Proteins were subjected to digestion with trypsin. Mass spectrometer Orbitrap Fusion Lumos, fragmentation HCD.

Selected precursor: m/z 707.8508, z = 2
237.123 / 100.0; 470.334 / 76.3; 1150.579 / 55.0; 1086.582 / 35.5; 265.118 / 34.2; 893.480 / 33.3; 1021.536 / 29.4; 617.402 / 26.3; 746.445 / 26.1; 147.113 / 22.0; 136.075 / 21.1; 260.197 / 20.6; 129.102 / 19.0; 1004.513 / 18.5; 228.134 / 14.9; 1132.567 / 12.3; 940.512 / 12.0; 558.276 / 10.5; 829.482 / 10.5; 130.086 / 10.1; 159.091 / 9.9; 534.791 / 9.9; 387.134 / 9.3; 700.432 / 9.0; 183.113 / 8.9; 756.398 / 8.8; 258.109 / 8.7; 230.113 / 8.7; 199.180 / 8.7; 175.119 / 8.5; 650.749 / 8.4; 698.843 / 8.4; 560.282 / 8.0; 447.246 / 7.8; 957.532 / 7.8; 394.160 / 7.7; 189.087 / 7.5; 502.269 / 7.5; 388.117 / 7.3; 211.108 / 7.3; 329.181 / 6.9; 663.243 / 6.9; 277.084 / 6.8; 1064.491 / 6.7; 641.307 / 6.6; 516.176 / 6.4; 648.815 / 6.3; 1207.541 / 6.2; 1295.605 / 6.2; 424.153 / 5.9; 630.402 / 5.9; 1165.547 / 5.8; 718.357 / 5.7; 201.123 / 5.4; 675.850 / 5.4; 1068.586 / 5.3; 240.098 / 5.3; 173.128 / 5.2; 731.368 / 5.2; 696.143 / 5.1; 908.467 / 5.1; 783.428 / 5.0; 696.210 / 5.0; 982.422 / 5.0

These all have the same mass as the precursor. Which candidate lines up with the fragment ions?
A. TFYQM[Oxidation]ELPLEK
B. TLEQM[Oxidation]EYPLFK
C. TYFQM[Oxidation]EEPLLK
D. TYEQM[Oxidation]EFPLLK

The peptide is TYEQM[Oxidation]EFPLLK (D).

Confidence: 0.99
What each peak is: 147.11 is y1, 260.20 is y2, 470.33 is y4, 617.40 is y5, 746.45 is y6, 893.48 is y7, 447.25 is y7++, 1021.54 is y8, 1150.58 is y9, 265.12 is b2, 394.16 is b3, 129.10 is y1-H2O, 130.09 is y1-NH3, 829.48 is y7-CH4SO, 1004.51 is y8-NH3, 502.27 is y8-H2O++, 1086.58 is y9-CH4SO, 1132.57 is y9-H2O, 648.82 is y10-NH3++, 237.12 is a2, 675.85 is precursor-CH4SO++, 698.84 is precursor-H2O++, 230.11 is internal EQ-CO, 240.10 is internal EQ-H2O, 258.11 is internal EQ, 277.08 is internal M[Oxidation]E, 424.15 is internal M[Oxidation]EF, 136.08 is imm(Y)